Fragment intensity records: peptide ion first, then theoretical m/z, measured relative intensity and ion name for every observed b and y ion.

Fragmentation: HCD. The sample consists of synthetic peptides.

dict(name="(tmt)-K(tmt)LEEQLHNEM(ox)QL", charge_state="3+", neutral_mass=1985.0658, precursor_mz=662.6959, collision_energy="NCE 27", ions={260.16: (37, "y2"), 294.22: (7, "b1++"), 350.76: (4, "b2++"), 407.20: (44, "y3"), 415.28: (19, "b3++"), 479.80: (11, "b4++"), 536.24: (7, "y4"), 543.83: (30, "b5++"), 600.37: (70, "b6++"), 650.28: (15, "y5"), 668.90: (100, "b7++"), 725.92: (52, "b8++"), 787.34: (7, "y6"), 790.45: (78, "b9++"), 863.96: (44, "b10++"), 927.99: (4, "b11++"), 1199.74: (7, "b6")})

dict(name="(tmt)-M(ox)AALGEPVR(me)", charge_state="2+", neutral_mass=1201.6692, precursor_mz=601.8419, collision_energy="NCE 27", ions={189.13: (71, "y1"), 377.21: (26, "b1"), 385.26: (100, "y3"), 448.24: (7, "b2"), 519.28: (11, "b3"), 571.32: (11, "y5"), 632.36: (10, "b4"), 684.40: (6, "y6"), 689.39: (4, "b5"), 755.44: (12, "y7"), 818.43: (41, "b6"), 826.48: (13, "y8"), 1014.55: (17, "b8")})

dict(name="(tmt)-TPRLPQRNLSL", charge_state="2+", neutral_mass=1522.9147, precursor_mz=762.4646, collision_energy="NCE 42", ions={132.10: (9, "y1"), 219.13: (20, "y2"), 331.22: (100, "b1"), 332.22: (12, "y3"), 461.79: (9, "b6++"), 539.84: (41, "b7++"), 584.37: (21, "b3"), 596.86: (23, "b8++"), 597.36: (39, "y10++"), 602.36: (14, "y5"), 653.40: (20, "b9++"), 696.92: (48, "b10++"), 827.47: (66, "y7"), 922.57: (14, "b6"), 940.56: (38, "y8"), 1193.71: (16, "y10")})

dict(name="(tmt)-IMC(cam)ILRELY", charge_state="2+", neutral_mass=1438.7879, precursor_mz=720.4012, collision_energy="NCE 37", ions={182.08: (15, "y1"), 295.17: (11, "y2"), 343.25: (39, "b1"), 474.29: (22, "b2"), 508.80: (19, "b6++"), 573.32: (47, "b7++"), 580.31: (7, "y4"), 629.86: (20, "b8++"), 634.33: (64, "b3"), 693.39: (23, "y5"), 747.41: (78, "b4"), 806.48: (23, "y6"), 860.49: (41, "b5"), 966.51: (28, "y7"), 1097.55: (100, "y8")})

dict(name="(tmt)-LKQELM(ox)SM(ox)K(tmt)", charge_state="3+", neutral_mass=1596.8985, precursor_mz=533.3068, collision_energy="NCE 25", ions={262.16: (2, "y2++"), 300.21: (13, "b3++"), 305.68: (18, "y3++"), 364.73: (41, "b4++"), 376.28: (38, "y1"), 379.19: (43, "y4++"), 421.27: (35, "b5++"), 435.73: (34, "y5++"), 471.35: (39, "b2"), 494.79: (39, "b6++"), 500.26: (2, "y6++"), 523.31: (28, "y2"), 538.30: (11, "b7++"), 564.29: (8, "y7++"), 599.41: (19, "b3"), 610.34: (100, "y3"), 611.82: (5, "b8++"), 728.45: (48, "b4"), 757.38: (58, "y4"), 841.53: (32, "b5"), 870.46: (13, "y5"), 988.57: (8, "b6"), 999.51: (2, "y6")})

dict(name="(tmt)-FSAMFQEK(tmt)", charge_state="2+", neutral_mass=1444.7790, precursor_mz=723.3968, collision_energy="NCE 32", ions={376.28: (91, "y1"), 377.24: (76, "b1"), 464.27: (56, "b2"), 505.32: (51, "y2"), 535.31: (72, "b3"), 633.38: (55, "y3"), 666.35: (86, "b4"), 780.45: (75, "y4"), 813.42: (50, "b5"), 911.49: (55, "y5"), 941.48: (46, "b6"), 982.52: (41, "y6"), 1069.55: (100, "y7"), 1070.52: (68, "b7")})

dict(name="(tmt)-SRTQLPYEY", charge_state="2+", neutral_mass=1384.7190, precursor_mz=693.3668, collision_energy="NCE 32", ions={182.08: (9, "y1"), 311.12: (4, "y2"), 351.71: (10, "b4++"), 408.25: (18, "b5++"), 456.78: (37, "b6++"), 473.30: (3, "b2"), 474.19: (3, "y3"), 538.31: (38, "b7++"), 571.24: (27, "y4"), 574.35: (3, "b3"), 602.83: (100, "b8++"), 702.41: (14, "b4"), 815.49: (37, "b5"), 1069.53: (2, "y8"), 1075.61: (15, "b7"), 1204.65: (7, "b8")})

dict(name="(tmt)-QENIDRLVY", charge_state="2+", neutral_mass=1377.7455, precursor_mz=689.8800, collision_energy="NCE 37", ions={182.08: (25, "y1"), 281.15: (7, "y2"), 358.23: (34, "b1"), 487.27: (37, "b2"), 493.27: (100, "b6++"), 549.81: (25, "b7++"), 550.33: (91, "y4"), 599.34: (29, "b8++"), 601.31: (69, "b3"), 665.36: (11, "y5"), 714.40: (53, "b4"), 778.45: (9, "y6"), 829.43: (96, "b5"), 892.49: (38, "y7"), 1021.53: (33, "y8")})

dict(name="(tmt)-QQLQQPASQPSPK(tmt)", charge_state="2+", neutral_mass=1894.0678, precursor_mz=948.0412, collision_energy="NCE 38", ions={358.23: (35, "b1"), 376.28: (8, "y1"), 473.33: (100, "y2"), 486.29: (47, "b2"), 560.36: (7, "y3"), 599.37: (29, "b3"), 657.41: (72, "y4"), 727.43: (40, "b4"), 785.47: (3, "y5"), 855.49: (43, "b5"), 872.50: (8, "y6"), 943.54: (3, "y7"), 952.54: (1, "b6"), 1023.58: (7, "b7"), 1040.59: (28, "y8"), 1110.61: (5, "b8"), 1168.65: (2, "y9"), 1238.67: (7, "b9"), 1296.71: (2, "y10"), 1409.80: (1, "y11"), 1422.75: (2, "b11")})

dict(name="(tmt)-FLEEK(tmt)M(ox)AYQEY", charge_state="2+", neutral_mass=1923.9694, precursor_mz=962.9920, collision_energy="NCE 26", ions={182.08: (5, "y1"), 377.24: (21, "b1"), 439.18: (5, "y3"), 490.32: (13, "b2"), 553.34: (12, "b5++"), 619.37: (24, "b3"), 626.85: (6, "b6++"), 662.37: (18, "b7++"), 743.90: (41, "b8++"), 748.41: (18, "b4"), 807.93: (59, "b9++"), 872.46: (100, "b10++"), 1105.67: (9, "b5"), 1177.58: (9, "y7"), 1306.62: (11, "y8"), 1323.74: (5, "b7"), 1435.66: (8, "y9"), 1486.80: (11, "b8"), 1548.75: (10, "y10")})

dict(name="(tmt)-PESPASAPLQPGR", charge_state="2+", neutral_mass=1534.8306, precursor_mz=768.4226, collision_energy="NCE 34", ions={175.12: (49, "y1"), 232.14: (4, "y2"), 327.22: (4, "b1"), 329.19: (71, "y3"), 456.27: (100, "b2"), 457.25: (15, "y4"), 543.30: (66, "b3"), 570.34: (4, "y5"), 667.39: (47, "y6"), 711.39: (31, "b5"), 738.43: (22, "y7"), 798.42: (63, "b6"), 825.46: (19, "y8"), 869.46: (93, "b7"), 896.49: (11, "y9"), 966.51: (12, "b8"), 993.55: (93, "y10"), 1079.59: (18, "b9"), 1080.58: (87, "y11"), 1207.65: (18, "b10"), 1209.62: (18, "y12")})

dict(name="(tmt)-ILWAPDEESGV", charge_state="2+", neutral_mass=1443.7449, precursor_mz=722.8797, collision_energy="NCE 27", ions={118.09: (4, "y1"), 175.11: (11, "y2"), 262.14: (18, "y3"), 343.25: (6, "b1"), 391.18: (2, "y4"), 456.34: (10, "b2"), 642.42: (22, "b3"), 713.45: (100, "b4"), 732.30: (16, "y7"), 803.34: (7, "y8"), 925.53: (11, "b6"), 1054.58: (13, "b7"), 1183.62: (23, "b8"), 1270.65: (5, "b9"), 1327.67: (5, "b10")})